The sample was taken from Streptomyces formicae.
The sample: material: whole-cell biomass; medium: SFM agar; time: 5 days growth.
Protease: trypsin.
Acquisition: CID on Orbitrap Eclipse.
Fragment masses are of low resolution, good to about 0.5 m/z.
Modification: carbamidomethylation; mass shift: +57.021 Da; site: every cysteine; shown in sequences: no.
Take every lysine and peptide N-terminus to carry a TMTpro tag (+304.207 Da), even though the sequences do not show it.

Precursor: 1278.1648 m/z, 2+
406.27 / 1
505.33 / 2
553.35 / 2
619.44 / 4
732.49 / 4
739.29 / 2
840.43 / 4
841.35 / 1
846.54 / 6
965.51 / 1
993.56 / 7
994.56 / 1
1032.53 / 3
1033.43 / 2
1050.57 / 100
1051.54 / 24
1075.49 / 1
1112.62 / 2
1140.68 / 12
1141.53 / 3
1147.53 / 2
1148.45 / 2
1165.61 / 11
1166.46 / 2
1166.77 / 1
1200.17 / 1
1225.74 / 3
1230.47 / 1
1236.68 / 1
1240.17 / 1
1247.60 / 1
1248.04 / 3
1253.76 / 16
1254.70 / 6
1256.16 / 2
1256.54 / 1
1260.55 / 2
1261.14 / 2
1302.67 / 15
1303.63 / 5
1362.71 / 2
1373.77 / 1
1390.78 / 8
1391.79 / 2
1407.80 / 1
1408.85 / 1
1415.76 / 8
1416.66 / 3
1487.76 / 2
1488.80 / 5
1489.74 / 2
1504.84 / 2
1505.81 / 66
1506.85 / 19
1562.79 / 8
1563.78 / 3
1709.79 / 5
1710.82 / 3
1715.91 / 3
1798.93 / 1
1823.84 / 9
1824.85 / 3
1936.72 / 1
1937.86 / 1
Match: TVNINFFIHDPITGEQYSR (confidence 99%)
Modifications: only the fixed ones | Formula: C110[13C]7H176N28[15N]2O34 | Calculated mass: 2554.3141 Da | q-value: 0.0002 | Source protein: Glutamine synthetase (KY5_2186, A0A291Q6Z0) | Location: 85-103 | Precursor neutral mass: 2554.315 Da | Order not fixed by the main ion series: P11-I12, G14-E15, Q16-R19
Peak annotations:
553.35,y4
739.29,y6
840.43,y7
1050.57,y9
1165.61,y10
1302.67,y11
1415.76,y12
1562.79,y13
1709.79,y14
1823.84,y15
406.27,b1
505.33,b2
619.44,b3
732.49,b4
846.54,b5
993.56,b6
1140.68,b7
1253.76,b8
1390.78,b9
1505.81,b10
1715.91,b12
1032.53,y9-H2O
1147.53,y10-H2O
1236.68,b8-NH3
1487.76,b10-H2O
1488.80,b10-NH3
1225.74,a8
841.35,y7 isotope
994.56,b6 isotope
1033.43,y9-H2O isotope
1051.54,y9 isotope
1141.53,b7 isotope
1148.45,y10-H2O isotope
1166.46,y10 isotope
1254.70,b8 isotope
1303.63,y11 isotope
1391.79,b9 isotope
1416.66,y12 isotope
1489.74,b10-NH3 isotope
1506.85,b10 isotope
1563.78,y13 isotope
1710.82,y14 isotope
1824.85,y15 isotope